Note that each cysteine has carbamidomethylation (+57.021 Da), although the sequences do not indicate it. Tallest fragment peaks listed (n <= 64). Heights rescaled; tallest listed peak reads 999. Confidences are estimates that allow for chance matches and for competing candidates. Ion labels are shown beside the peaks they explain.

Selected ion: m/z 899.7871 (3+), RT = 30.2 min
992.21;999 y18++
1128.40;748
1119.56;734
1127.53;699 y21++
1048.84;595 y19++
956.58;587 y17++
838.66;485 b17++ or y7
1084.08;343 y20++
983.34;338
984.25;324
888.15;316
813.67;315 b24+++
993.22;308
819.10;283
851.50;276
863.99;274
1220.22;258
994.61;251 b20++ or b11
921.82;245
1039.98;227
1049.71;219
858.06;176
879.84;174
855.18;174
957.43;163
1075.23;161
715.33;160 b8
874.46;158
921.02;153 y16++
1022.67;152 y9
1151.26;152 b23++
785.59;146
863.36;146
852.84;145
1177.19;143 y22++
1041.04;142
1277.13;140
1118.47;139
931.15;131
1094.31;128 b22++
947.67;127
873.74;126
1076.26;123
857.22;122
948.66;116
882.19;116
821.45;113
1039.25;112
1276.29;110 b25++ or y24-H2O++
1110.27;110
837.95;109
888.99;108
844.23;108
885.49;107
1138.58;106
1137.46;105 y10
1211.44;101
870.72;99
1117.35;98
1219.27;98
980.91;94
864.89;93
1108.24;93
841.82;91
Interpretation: AGDTVSAIAADHNTTIDAIQQANHLK plus a sodium ion in place of a proton (+21.982 Da), site not determined (prob. 0.90)
From protein: Extracellular transglycosylase (lp_0304, F9UTQ8) | Species: Lactiplantibacillus plantarum

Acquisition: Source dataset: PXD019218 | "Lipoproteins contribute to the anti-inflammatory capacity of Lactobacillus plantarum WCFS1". Sample organism: Lactiplantibacillus plantarum WCFS1. Lactobacillus plantarum WCFS1 wild type and its lgt (prolipoprotein diacylglyceryl transferase) deletion mutant were compared by proteomics of culture supernatant proteins. The aim was to see how loss of lipoprotein acylation changes the secreted proteins, including release of lipoproteins. Sample conditions: strain: WCFS1; material: culture supernatant proteins; medium: chemically defined medium; extract: TCA precipitation, SDS-PAGE gel slices; genotype: lgt deletion mutant; fraction: gel slice 5. Enzyme used for proteolysis: trypsin. Fragment spectra were generated by CID and measured on LTQ Orbitrap. Fragment masses are of low resolution, good to about 0.5 m/z.